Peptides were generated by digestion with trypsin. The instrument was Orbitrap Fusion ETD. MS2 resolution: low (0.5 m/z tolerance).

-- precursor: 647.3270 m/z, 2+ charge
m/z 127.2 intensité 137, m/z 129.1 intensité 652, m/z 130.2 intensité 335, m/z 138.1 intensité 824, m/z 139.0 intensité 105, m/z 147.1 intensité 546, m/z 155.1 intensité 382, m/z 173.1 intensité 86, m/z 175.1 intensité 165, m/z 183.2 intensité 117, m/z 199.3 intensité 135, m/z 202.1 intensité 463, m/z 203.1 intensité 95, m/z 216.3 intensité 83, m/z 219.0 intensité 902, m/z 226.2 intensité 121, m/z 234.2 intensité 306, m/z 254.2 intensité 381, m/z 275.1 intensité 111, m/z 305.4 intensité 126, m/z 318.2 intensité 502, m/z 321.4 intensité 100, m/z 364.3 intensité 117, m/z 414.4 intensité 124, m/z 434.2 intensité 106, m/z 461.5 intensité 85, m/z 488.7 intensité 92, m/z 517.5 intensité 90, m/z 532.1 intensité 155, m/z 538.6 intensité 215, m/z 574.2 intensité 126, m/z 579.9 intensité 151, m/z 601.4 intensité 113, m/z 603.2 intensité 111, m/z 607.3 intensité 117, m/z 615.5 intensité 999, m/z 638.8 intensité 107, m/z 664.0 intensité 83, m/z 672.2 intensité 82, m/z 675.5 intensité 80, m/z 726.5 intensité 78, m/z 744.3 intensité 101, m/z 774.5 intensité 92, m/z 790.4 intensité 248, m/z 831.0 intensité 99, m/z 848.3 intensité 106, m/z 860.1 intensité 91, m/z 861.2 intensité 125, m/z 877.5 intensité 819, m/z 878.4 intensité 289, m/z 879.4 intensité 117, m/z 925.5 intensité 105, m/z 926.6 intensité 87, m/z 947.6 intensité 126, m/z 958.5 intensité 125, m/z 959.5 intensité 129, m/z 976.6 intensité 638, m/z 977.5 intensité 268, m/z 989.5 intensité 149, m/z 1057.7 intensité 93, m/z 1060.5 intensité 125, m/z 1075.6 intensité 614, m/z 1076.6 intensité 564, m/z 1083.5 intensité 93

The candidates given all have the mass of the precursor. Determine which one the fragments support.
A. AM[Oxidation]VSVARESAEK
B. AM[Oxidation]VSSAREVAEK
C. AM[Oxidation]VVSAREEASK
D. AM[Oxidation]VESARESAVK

Choose C, AM[Oxidation]VVSAREEASK.

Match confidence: secure, 99%
Ions assigned: [(129.1, "y1-H2O"), (147.1, "y1"), (219.0, "b2"), (234.2, "y2"), (318.2, "b3"), (434.2, "y4"), (538.6, "y10²⁺"), (790.4, "y7"), (877.5, "y8"), (878.4, "y8 iso1"), (958.5, "y9-H2O"), (959.5, "y9-NH3"), (976.6, "y9"), (977.5, "y9 iso1"), (989.5, "b9"), (1060.5, "b10"), (1075.6, "y10")]